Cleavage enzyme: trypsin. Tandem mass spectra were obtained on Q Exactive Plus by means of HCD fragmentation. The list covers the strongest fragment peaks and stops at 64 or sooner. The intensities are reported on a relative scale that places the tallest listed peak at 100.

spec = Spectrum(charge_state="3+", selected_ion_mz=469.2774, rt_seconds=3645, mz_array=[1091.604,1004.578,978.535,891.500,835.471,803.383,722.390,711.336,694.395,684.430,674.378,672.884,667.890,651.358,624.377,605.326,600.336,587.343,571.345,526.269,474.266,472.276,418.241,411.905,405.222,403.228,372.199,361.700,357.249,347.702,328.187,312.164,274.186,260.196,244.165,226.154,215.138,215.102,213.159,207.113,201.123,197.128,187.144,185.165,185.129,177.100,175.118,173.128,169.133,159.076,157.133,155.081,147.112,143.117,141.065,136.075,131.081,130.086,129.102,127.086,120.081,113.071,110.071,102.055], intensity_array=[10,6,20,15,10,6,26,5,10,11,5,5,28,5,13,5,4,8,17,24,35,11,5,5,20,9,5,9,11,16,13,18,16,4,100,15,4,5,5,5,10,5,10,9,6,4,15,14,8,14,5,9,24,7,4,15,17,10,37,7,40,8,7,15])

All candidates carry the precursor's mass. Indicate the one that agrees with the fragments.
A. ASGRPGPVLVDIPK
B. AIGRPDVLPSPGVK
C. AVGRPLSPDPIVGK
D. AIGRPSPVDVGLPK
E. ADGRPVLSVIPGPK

A: ASGRPGPVLVDIPK. Matched ions (b and y): 16 for A, 3 for B, 2 for C, 5 for D and 3 for E.

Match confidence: near certain
Fragment annotation:
- 127.09: int PG-CO
- 129.10: y1-H2O
- 130.09: y1-NH3
- 131.08: a2
- 141.07: b2-H2O
- 147.11: y1
- 155.08: int PG
- 159.08: b2
- 169.13: int PV-CO
- 185.17: int VL-CO
- 197.13: int PV
- 213.16: int VL
- 215.10: int VD
- 226.15: y2-H2O
- 244.17: y2
- 312.16: b7^2+
- 328.19: int LVD
- 357.25: y3
- 361.70: b8^2+
- 372.20: b4
- 418.24: b9^2+
- 472.28: y4
- 526.27: b6
- 571.35: y5
- 587.34: y11-NH3^2+
- 624.38: y12^2+
- 667.89: y13^2+
- 684.43: y6
- 694.40: a8
- 722.39: b8
- 835.47: b9